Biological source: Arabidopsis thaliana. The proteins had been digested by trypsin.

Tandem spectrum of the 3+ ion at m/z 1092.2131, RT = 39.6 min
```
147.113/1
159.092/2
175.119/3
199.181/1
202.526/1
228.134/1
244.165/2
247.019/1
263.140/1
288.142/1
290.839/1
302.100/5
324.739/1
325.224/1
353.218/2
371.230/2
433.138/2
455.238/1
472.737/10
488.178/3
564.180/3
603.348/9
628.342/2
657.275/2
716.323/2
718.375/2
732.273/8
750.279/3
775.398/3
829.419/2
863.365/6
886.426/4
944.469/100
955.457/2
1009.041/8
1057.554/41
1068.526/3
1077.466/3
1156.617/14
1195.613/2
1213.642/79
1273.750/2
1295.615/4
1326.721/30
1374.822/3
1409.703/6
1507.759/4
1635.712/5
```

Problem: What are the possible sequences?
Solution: {"GEDMMSVLDVQEMLGLSLLGVIPEDSEVIR": "99%"}

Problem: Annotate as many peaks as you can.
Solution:
* 175.12 = y1 +R
* 603.35 = y5
* 718.38 = y6 +D
* 944.47 = y8 +PE
* 472.74 = y8²⁺
* 1057.55 = y9 +I
* 1156.62 = y10 +V
* 1213.64 = y11 +G
* 1326.72 = y12 +L
* 302.10 = b3 +GED
* 433.14 = b4 +M
* 564.18 = b5 +M
* 750.28 = b7 +SV
* 863.37 = b8 +L
* 1077.47 = b10 +DV
* 1635.71 = b15
* 732.27 = b7-H2O
* 228.13 = int(VQ)
* 371.23 = int(LGLS)
* 657.28 = int(PEDSEV)

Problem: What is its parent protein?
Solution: Septum site-determining protein minD homolog, chloroplastic (MIND1, Q9MBA2), residues 243 to 272 (not unique: other genes encoding it, 1).

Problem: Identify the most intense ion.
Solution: What appears at m/z 944.469 is y8, namely the last 8 residues (PEDSEVIR), charge 1+.

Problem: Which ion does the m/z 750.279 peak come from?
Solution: The m/z 750.279 peak is b7, meaning the first 7 residues (GEDMMSV), charge 1+.